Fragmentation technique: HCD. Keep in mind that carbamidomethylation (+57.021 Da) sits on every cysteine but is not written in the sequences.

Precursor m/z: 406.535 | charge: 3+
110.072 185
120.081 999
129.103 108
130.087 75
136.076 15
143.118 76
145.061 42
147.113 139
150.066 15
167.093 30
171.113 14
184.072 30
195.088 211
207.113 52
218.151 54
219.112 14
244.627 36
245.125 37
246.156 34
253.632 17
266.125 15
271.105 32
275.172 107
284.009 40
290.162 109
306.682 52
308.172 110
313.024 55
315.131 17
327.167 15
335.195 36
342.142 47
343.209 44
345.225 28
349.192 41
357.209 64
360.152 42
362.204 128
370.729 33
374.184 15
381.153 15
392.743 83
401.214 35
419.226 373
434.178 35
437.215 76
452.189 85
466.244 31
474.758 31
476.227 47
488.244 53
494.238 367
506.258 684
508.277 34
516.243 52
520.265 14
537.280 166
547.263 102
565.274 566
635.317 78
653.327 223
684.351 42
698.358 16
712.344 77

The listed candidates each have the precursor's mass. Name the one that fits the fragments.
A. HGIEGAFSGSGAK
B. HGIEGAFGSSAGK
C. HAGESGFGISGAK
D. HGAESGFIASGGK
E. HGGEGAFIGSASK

A = HGIEGAFSGSGAK.

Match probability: 99%
Marked peaks: 147.113 -> y1; 218.151 -> y2; 275.172 -> y3; 362.204 -> y4; 419.226 -> y5; 506.258 -> y6; 253.632 -> y6²⁺; 653.327 -> y7; 327.167 -> y7²⁺; 195.088 -> b2; 308.172 -> b3; 437.215 -> b4; 219.112 -> b4²⁺; 494.238 -> b5; 565.274 -> b6; 712.344 -> b7; 129.103 -> y1-H2O; 130.087 -> y1-NH3; 401.214 -> y5-H2O; 488.244 -> y6-H2O; 244.627 -> y6-H2O²⁺; 635.317 -> y7-H2O; 290.162 -> b3-H2O; 476.227 -> b5-H2O; 547.263 -> b6-H2O; 167.093 -> a2; 466.244 -> a5; 537.280 -> a6; 684.351 -> a7; 143.118 -> int. GI-CO; 145.061 -> int. SG; 171.113 -> int. GI; 110.072 -> immonium H; 120.081 -> immonium F